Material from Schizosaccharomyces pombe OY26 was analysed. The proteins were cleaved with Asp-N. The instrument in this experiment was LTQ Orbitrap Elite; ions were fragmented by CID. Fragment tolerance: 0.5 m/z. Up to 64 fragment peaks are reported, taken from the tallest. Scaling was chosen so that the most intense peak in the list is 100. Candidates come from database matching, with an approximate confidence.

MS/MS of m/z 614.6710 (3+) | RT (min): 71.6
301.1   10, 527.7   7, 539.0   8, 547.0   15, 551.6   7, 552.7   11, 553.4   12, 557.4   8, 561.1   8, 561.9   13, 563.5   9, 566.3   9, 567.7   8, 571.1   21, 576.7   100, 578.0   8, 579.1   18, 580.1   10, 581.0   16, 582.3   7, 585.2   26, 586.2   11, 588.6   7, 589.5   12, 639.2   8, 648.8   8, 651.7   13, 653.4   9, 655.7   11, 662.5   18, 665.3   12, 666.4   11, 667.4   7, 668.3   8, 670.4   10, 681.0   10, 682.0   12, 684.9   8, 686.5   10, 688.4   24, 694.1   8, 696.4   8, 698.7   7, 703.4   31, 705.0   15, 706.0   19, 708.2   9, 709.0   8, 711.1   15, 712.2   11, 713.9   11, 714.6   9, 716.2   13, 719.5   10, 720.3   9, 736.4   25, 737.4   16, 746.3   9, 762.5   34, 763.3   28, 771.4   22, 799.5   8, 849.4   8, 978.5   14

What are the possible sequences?
DFRIGFIEKAVKHPNA (confidence 99%)

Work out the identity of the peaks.
301.1 = y3, 566.3 = y5, 576.7 = y15+++, 589.5 = b10++, 665.3 = y6, 736.4 = y7 or b6, 762.5 = b13-H2O++, 771.4 = b13++, 849.4 = b7, 978.5 = b8

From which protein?
tRNA-aminoacylation cofactor arc1 (SPAC30C2.04, Q9P6K7), residues 283 to 298.

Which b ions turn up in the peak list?
b7, b8, b10 and b13.

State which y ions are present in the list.
y3, y5, y6 and y15.